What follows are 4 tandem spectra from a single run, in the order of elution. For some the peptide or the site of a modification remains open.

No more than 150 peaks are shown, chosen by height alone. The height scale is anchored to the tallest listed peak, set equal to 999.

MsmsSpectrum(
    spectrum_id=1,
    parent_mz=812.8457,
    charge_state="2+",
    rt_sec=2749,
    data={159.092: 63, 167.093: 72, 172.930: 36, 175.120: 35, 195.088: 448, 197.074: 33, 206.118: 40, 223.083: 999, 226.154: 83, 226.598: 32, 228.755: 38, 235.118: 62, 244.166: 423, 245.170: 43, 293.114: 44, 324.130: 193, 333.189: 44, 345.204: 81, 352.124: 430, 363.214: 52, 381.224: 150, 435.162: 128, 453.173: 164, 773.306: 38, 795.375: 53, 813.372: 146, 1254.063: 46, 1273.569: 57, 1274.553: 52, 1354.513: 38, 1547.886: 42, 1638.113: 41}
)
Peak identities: y2 +PK (244.166); y3 +H (381.224); y10 (1273.569); b2 +[Formyl]-GH (223.083); b3 +E (352.124); b4 +T (453.173); y2-H2O (226.154); y3-H2O (363.214); b4-H2O (435.162); a2 (195.088); a3 (324.130); int(HP) (235.118); W immonium (159.092); y2 isotope (245.170)
Peptide: [Formyl]-GHETQTTC[Carbamidomethyl]WDHPK
How sure: low

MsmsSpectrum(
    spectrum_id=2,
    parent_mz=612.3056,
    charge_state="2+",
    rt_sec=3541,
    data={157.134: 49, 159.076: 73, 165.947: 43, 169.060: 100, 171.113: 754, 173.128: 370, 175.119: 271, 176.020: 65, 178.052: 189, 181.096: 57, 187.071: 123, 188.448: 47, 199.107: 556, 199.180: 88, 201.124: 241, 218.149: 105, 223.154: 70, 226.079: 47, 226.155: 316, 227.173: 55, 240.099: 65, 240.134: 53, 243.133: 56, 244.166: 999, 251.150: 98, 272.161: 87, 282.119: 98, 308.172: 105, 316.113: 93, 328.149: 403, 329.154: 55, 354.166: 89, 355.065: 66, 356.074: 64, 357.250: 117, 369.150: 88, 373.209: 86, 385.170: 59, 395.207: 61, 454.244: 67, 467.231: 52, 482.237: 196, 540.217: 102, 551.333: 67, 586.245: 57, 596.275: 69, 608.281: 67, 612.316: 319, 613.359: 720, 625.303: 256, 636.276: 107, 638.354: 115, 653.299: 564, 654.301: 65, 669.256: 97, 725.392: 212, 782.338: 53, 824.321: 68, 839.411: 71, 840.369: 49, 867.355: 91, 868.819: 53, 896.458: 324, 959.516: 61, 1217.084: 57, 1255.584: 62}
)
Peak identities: y2 +PK (244.166); y3 +L (357.250); y5 +GH (551.333); y6 +S (638.354); y7 +S (725.392); y9 +GN (896.458); b2 +[Formyl]-GI (199.107); b3 +E (328.149); b4 +G (385.170); b6 +NS (586.245); b9 +SGH (867.355); y2-H2O (226.155); b2-H2O (181.096); a2 (171.113); int(EG-CO) (159.076); int(EG-H2O) (169.060); int(EG) (187.071); int(HL-CO) (223.154); int(IE) (243.133); int(HL) (251.150); int(SGH) (282.119); int(GHL) (308.172); int(SSGH) (369.150); b3 isotope (329.154)
Peptide: [Formyl]-GIEGNSSGHLPK
How sure: high

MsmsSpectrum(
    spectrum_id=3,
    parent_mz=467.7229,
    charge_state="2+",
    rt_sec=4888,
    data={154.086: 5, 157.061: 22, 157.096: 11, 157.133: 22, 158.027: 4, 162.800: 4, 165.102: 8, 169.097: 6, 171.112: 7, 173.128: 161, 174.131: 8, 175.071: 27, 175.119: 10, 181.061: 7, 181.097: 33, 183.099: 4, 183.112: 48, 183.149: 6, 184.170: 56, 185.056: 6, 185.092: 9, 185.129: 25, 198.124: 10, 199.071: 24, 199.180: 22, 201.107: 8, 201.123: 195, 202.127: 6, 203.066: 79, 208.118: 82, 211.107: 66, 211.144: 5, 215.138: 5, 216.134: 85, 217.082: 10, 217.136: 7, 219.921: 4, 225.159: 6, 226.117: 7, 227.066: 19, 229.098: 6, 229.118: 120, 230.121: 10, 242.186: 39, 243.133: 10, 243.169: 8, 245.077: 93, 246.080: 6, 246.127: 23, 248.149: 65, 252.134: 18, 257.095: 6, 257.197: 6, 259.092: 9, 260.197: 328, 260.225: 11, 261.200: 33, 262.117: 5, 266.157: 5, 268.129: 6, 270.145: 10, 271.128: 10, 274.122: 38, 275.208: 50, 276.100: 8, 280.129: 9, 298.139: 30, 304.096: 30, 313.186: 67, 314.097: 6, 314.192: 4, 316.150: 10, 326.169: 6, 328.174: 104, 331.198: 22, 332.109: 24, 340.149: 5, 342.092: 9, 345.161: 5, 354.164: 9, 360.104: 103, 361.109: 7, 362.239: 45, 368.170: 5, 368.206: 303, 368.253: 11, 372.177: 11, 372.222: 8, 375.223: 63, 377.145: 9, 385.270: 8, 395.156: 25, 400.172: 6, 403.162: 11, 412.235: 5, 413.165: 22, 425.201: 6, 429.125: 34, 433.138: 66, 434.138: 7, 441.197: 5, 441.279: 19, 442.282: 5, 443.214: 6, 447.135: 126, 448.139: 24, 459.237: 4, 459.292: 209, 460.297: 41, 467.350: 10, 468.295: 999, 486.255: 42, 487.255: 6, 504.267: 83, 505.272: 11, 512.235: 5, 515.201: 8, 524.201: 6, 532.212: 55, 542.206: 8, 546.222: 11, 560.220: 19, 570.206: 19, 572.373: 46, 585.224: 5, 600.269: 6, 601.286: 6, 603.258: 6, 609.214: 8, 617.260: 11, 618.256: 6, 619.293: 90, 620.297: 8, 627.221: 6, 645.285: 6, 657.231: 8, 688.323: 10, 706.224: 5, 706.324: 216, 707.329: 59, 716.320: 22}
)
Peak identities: y2 +LK (260.197); y3 +D (375.223); y4 +E (504.267); y5 +D (619.293); y6 +S (706.324); b2 +[Formyl]-SL (229.118); b3 +S (316.150); b5 +DE (560.220); y2-H2O (242.186); y2-NH3 (243.169); y4-H2O (486.255); y5-H2O (601.286); b2-H2O (211.107); b3-H2O (298.139); b4-H2O (413.165); b5-H2O (542.206); b6-H2O (657.231); a2 (201.123); int(SDE-H2O) (314.097); int(SDE) (332.109); int(DED-H2O) (342.092); int(DED) (360.104); int(SDED) (447.135); a2 isotope (202.127); b2 isotope (230.121); y2 isotope (261.200); int(DED) isotope (361.109); int(SDED) isotope (448.139); y4-H2O isotope (487.255); y4 isotope (505.272); y5 isotope (620.297); y6 isotope (707.329)
Peptide: [Formyl]-SLSDEDLK
How sure: moderate
Not ruled out: S[Formyl]LSDEDLK (very low)

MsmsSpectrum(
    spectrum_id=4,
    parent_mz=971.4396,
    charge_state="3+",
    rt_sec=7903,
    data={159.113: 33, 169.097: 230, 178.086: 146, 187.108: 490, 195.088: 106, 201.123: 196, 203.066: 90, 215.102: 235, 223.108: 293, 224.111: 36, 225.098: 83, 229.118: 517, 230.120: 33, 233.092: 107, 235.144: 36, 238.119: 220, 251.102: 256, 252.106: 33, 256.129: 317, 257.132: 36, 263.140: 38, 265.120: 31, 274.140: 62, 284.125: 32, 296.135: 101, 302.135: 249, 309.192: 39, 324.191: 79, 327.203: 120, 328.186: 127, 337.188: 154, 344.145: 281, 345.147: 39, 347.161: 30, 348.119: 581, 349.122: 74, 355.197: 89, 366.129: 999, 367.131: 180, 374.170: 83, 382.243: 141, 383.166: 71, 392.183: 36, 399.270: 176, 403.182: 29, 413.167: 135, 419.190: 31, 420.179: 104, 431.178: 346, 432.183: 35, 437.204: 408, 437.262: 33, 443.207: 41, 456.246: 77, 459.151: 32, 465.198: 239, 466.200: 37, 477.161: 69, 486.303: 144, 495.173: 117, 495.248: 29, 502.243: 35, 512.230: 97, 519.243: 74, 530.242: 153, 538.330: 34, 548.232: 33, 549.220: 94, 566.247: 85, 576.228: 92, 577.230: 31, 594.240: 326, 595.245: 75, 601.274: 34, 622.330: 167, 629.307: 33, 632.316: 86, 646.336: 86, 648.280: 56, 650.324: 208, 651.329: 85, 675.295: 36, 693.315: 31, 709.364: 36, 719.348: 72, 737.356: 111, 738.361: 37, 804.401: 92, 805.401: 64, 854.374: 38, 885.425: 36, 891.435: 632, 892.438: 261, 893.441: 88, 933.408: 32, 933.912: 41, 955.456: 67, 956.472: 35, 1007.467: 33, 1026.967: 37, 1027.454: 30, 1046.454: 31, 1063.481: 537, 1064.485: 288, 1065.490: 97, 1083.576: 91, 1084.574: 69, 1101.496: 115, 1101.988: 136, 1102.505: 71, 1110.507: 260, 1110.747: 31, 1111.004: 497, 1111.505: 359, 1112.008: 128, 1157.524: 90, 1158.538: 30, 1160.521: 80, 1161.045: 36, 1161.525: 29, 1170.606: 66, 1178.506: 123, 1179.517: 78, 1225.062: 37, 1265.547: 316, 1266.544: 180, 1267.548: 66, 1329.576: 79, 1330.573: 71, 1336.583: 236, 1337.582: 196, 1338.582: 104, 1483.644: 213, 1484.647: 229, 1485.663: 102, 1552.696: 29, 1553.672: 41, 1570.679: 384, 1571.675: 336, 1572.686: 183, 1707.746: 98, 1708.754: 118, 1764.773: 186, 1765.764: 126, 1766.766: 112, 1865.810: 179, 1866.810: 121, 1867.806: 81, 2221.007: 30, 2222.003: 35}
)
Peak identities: y3 +PLR[Methyl] (399.270); y4 +S (486.303); y5 +C[Carbamidomethyl] (646.336); y7 +GT (804.401); y8 +S (891.435); y10 +GD (1063.481); y11 +D (1178.506); y12 +S (1265.547); y13 +A (1336.583); y14 +F (1483.644); y15 +S (1570.679); y16 +H (1707.746); y16(2+) (854.374); y17 +G (1764.773); y18 +T (1865.810); y18(2+) (933.408); y22(2+) (1110.507); b2 +YS (251.102); b3 +D (366.129); b4 +V (465.198); b5 +E (594.240); b6 +V (693.315); y3-NH3 (382.243); y4-NH3(2+) (235.144); y5-NH3 (629.307); y10-NH3 (1046.454); y22-H2O(2+) (1101.496); b2-H2O (233.092); b3-H2O (348.119); b5-H2O (576.228); b6-H2O (675.295); a2 (223.108); a4 (437.204); a5 (566.247); int(SV-CO) (159.113); int(PA) (169.097); int(SV) (187.108); int(GH) (195.088); int(VT) (201.123); int(SD) (203.066); int(DV) (215.102); int(HS) (225.098); int(VE) (229.118); int(PAS-H2O) (238.119); int(PAS) (256.129); int(SDV-H2O) (284.125); int(TGH) (296.135); int(SDV) (302.135); int(VEV) (328.186); int(DVE) (344.145); int(VPAS) (355.197); int(TGHS) (383.166); int(SDVE) (431.178); int(PASVT) (456.246); a2 isotope (224.111); int(VE) isotope (230.120); b2 isotope (252.106); int(PAS) isotope (257.132); int(DVE) isotope (345.147); b3-H2O isotope (349.122); b3 isotope (367.131); int(SDVE) isotope (432.183); b4 isotope (466.200); b5-H2O isotope (577.230); b5 isotope (595.245); y7 isotope (805.401); y8 isotope (892.438); y8 2nd isotope (893.441); y18(2+) isotope (933.912); y10 isotope (1064.485); y10 2nd isotope (1065.490); y22-H2O(2+) isotope (1101.988); y22(2+) isotope (1111.004); y22(2+) 2nd isotope (1111.505); y22(2+) 3rd isotope (1112.008); y11 isotope (1179.517); y12 isotope (1266.544); y12 2nd isotope (1267.548); y13 isotope (1337.582); y13 2nd isotope (1338.582); y14 isotope (1484.647); y14 2nd isotope (1485.663); y15 isotope (1571.675); y15 2nd isotope (1572.686); y16 isotope (1708.754); y17 isotope (1765.764); y17 2nd isotope (1766.766); y18 isotope (1866.810); y18 2nd isotope (1867.806)
Peptide: YSDVEVPASVTGHSFASDGDSGTC[Carbamidomethyl]SPLR[Methyl]
How sure: high

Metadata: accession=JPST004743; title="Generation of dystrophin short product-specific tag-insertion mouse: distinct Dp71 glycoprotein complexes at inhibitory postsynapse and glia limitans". The sample was prepared from Mus musculus. Anti-HA immunoprecipitation of Dp71 complexes from adult mouse brain tissue; LC-MS/MS on a Q Exactive. Proteins were proteolysed with trypsin. Fragmentation: HCD; instrument: Q Exactive.